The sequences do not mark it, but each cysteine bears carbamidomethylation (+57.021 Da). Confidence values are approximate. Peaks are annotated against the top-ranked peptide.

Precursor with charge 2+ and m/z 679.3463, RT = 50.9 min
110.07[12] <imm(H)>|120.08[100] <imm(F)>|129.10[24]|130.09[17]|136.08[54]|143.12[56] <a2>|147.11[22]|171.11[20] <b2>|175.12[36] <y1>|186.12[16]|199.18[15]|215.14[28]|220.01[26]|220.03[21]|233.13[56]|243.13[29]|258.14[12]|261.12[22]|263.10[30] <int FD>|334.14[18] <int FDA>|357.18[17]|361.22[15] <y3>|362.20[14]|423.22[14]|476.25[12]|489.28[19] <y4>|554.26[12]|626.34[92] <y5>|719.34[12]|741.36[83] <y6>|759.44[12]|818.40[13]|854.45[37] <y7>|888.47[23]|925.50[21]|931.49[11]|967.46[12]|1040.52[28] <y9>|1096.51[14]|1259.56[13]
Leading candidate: GLFDALDHQSVR (0.99)
Calculated monoisotopic mass: 1356.6786 Da | Mass error: -0.4 ppm | Matched intensity: 50% | Backbone bonds with an ion: 8 of 11 | Precursor neutral mass: 1356.678 Da

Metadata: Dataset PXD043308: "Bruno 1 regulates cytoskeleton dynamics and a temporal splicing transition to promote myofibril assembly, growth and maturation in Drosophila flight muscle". Organism(s): Drosophila melanogaster. Sample conditions: material: flight muscle. The proteins had been digested by trypsin. Instrument = Q Exactive HF; fragmentation = HCD.